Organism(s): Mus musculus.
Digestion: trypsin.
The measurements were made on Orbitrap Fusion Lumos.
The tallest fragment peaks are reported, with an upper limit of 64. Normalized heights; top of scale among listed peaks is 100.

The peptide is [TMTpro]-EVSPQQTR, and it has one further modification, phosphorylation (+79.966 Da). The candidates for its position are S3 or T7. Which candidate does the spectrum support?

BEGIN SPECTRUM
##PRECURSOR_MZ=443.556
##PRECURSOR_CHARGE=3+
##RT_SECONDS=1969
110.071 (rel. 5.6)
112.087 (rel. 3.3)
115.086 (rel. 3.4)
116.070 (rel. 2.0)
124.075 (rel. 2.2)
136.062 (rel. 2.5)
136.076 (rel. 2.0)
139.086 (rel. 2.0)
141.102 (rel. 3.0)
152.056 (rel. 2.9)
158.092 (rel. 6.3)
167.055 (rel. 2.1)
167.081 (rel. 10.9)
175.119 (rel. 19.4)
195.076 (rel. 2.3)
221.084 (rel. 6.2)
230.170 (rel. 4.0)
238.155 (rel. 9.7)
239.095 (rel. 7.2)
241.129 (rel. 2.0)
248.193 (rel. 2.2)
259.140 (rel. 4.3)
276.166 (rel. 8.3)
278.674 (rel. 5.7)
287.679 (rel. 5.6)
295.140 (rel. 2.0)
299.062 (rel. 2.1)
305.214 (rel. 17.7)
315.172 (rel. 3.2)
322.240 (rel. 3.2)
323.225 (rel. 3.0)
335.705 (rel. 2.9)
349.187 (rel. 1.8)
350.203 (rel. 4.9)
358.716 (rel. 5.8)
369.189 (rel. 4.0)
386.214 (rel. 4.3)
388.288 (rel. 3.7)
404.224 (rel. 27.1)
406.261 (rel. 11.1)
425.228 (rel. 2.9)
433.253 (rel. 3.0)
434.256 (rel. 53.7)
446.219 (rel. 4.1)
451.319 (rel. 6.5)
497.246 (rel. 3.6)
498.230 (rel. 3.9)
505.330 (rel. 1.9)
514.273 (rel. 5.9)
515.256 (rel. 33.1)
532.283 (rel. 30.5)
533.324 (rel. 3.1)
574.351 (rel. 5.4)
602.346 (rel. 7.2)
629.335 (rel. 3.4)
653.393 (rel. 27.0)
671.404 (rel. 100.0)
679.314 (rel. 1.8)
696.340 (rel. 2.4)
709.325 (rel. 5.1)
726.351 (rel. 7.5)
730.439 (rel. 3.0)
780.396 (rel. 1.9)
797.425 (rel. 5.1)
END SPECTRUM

[TMTpro]-EVS[Phospho]PQQTR, modified at S3. The signal assigned to y2 at 276.166, y3 at 404.224 and y4 at 532.283 is compatible with S3 and not with T7.

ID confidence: very strong
What each peak is: 112.087 is immonium R-NH3 | 158.092 is y1-NH3 | 175.119 is y1 | 259.140 is y2-NH3 | 276.166 is y2 | 305.214 is tag ion | 315.172 is y5²⁺ | 386.214 is y3-H2O | 404.224 is y3 | 406.261 is a1 | 434.256 is b1 | 505.330 is a2 | 514.273 is y4-H2O | 515.256 is y4-NH3 | 532.283 is y4 | 533.324 is b2 | 602.346 is b3-H3PO4 | 629.335 is y5 | 797.425 is y7-H3PO4